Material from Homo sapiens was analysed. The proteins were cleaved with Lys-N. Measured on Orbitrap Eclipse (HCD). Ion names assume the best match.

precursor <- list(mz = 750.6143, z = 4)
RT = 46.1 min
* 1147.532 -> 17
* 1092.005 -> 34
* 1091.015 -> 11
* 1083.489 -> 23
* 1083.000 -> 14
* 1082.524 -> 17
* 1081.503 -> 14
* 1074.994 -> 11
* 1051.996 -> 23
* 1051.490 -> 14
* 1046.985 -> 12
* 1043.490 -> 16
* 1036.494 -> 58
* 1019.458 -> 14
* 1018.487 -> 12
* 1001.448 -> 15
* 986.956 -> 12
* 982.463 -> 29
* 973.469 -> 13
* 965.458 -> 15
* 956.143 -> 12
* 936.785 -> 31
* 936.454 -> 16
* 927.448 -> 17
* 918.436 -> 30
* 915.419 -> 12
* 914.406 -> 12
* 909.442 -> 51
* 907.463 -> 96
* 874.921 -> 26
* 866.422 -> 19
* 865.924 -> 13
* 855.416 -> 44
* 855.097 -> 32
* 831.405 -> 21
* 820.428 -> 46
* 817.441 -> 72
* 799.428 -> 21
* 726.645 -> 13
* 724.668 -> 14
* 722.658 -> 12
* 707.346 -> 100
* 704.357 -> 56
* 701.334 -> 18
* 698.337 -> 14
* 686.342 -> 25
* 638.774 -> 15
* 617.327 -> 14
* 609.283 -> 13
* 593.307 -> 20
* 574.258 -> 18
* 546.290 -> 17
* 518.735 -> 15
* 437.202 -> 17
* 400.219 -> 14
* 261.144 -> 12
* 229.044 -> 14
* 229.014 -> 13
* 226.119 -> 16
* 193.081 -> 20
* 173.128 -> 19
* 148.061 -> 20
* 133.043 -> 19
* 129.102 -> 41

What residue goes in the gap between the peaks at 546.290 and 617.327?
Here the gap is 71.037, a match for alanine (A) with its residue mass of 71.037.

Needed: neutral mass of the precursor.
In daltons, 2998.428, from (m/z − 1.00728) × 4.

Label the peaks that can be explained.
193.081 (y2) | 226.119 (internal PQ) | 400.219 (b9-H2O 2+) | 437.202 (y4) | 546.290 (b6) | 593.307 (y5) | 617.327 (b7) | 686.342 (b8-H2O) | 698.337 (b21 3+) | 704.357 (b8) | 707.346 (y6) | 799.428 (b9-H2O) | 817.441 (b9) | 820.428 (y7) | 831.405 (b17 2+) | 855.097 (b25 3+) | 865.924 (b18-H2O 2+) | 866.422 (b18-NH3 2+) | 874.921 (b18 2+) | 907.463 (y8) | 909.442 (b19-H2O 2+) | 918.436 (b19 2+) | 936.454 (b27 3+) | 936.785 (b27 3+ isotope) | 965.458 (b28 3+) | 973.469 (b20-H2O 2+) | 982.463 (b20 2+) | 1018.487 (y9-H2O) | 1036.494 (y9) | 1043.490 (y19 2+) | 1046.985 (b21 2+) | 1081.503 (b22-H2O 2+) | 1083.000 (y20-H2O 2+) | 1083.489 (y20-NH3 2+) | 1092.005 (y20 2+) | 1147.532 (y10-NH3)

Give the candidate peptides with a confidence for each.
1) KSSGSVASLPQSDRSSSSSQESLNRPFSS (0.99)